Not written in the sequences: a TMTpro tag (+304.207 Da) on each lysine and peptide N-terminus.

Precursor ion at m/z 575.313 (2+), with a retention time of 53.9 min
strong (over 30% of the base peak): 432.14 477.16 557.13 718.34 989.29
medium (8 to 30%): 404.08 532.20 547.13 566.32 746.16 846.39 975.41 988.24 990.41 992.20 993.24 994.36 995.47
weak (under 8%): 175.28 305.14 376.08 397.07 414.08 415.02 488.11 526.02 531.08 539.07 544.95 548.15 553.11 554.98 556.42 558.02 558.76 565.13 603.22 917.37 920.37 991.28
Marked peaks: [(432.14, "y(3)"), (547.13, "y(4)"), (746.16, "y(6)"), (404.08, "b(1)"), (532.20, "b(2)"), (603.22, "b(3)"), (718.34, "b(4)"), (846.39, "b(5)"), (975.41, "b(6)"), (414.08, "y(3)-H2O"), (376.08, "a(1)"), (566.32, "precursor-H2O++"), (548.15, "y(4) M+1")]
Putative peptide: VQADQER
Confidence in the match: near certain
Chemical formula: C41[13C]7H81N13[15N]2O17; Monoisotopic mass: 1148.6110 Da; Explained intensity: 50%; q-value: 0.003; Source protein: Leucine-rich repeat-containing protein 59 (LRRC59, Q96AG4); Location: 151-157; Organism: Homo sapiens; Termini: one end was not made by the enzyme; Order not fixed by the main ion series: none

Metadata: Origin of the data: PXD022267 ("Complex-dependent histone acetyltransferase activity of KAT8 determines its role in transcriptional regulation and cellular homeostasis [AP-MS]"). Biological source: Homo sapiens. Peptides were produced with trypsin as the protease. The fragmentation method was CID, and the measurements were made on Orbitrap Fusion Lumos. MS2 resolution: low (0.5 m/z tolerance).